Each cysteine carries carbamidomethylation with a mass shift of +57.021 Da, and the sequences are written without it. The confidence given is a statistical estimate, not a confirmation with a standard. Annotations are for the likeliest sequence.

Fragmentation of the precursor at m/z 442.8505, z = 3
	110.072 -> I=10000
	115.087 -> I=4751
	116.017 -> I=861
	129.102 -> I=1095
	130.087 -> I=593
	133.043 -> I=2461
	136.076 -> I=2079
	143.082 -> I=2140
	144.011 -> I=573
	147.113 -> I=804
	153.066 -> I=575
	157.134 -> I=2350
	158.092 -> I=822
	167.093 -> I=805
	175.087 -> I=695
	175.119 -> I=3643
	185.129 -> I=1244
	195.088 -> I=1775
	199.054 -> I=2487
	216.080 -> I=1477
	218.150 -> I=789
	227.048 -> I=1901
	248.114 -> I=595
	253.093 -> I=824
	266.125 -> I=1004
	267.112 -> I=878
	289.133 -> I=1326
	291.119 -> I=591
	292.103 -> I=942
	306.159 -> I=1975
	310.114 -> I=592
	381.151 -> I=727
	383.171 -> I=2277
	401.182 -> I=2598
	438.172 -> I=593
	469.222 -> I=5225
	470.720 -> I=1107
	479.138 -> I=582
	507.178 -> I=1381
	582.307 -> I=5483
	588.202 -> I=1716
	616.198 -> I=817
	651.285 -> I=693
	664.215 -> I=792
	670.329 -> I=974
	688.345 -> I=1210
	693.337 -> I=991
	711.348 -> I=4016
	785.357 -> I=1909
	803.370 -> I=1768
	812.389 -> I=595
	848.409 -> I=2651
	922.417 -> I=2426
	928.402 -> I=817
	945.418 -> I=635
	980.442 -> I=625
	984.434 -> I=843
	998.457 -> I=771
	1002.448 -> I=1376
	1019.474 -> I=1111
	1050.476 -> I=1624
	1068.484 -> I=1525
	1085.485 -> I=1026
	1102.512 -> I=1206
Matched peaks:
* 110.072 = Imm-H
* 133.043 = a1
* 136.076 = Imm-Y
* 158.092 = y1-NH3
* 175.119 = y1
* 289.133 = y2-NH3
* 306.159 = y2
* 381.151 = internal NHE
* 438.172 = internal GNHE
* 469.222 = y3
* 479.138 = b4
* 582.307 = y4
* 588.202 = a5
* 616.198 = b5
* 693.337 = y5-H2O
* 711.348 = y5
* 848.409 = y6
* 945.418 = y7-NH3
* 1002.448 = y8-NH3
* 1019.474 = y8
* 1102.512 = y9-CH4SO
Best match: CM[+15.9949]GNHELYMR (prob. 0.99)
PTMs: oxidation on M2
Precursor error: -1.4 ppm
Intensity explained: 47%
Bonds covered: 7 of 9
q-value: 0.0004
Precursor neutral mass: 1325.530 Da
Order not fixed by the main ion series: C1-M2, G3-N4

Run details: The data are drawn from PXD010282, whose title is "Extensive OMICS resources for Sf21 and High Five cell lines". Species listed for the study: Spodoptera frugiperda and Trichoplusia ni. Conditions of this sample: strain: Sf21; material: cells; extract: tryptic peptides, high pH reversed-phase prefractionated; method: MaxQuant Andromeda peak list, HCD FTMS. The peptides result from digestion with trypsin. Charge deconvolution was applied to those fragments whose charge was readable.